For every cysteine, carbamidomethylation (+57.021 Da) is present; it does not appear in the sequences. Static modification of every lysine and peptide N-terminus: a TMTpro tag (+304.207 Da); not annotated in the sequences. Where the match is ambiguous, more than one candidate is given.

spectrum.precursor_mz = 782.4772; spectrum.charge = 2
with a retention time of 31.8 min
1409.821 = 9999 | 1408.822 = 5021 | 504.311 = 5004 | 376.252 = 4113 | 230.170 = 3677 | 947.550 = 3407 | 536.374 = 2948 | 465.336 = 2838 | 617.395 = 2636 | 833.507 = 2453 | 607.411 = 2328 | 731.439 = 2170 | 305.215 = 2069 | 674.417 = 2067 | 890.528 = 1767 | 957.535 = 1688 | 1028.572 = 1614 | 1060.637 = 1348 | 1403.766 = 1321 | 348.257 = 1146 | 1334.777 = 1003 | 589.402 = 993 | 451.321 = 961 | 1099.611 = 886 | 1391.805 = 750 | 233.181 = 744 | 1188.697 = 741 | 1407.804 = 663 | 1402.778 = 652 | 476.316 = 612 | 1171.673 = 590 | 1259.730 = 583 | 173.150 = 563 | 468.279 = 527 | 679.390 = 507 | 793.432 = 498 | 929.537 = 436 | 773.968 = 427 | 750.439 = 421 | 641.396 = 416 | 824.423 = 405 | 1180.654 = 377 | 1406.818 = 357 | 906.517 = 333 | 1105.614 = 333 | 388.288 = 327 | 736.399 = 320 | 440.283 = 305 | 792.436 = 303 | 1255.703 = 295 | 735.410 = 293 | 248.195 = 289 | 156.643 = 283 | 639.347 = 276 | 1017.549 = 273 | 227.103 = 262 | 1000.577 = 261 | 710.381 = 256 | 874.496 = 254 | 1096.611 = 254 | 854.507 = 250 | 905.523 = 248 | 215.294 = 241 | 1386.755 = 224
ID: no peptide assigned
Observed mass: 1562.940 Da

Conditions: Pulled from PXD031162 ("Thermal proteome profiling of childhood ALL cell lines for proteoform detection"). The specimen is from Homo sapiens. The protein sample was treated with trypsin for digestion. Setup: Q Exactive HF, HCD.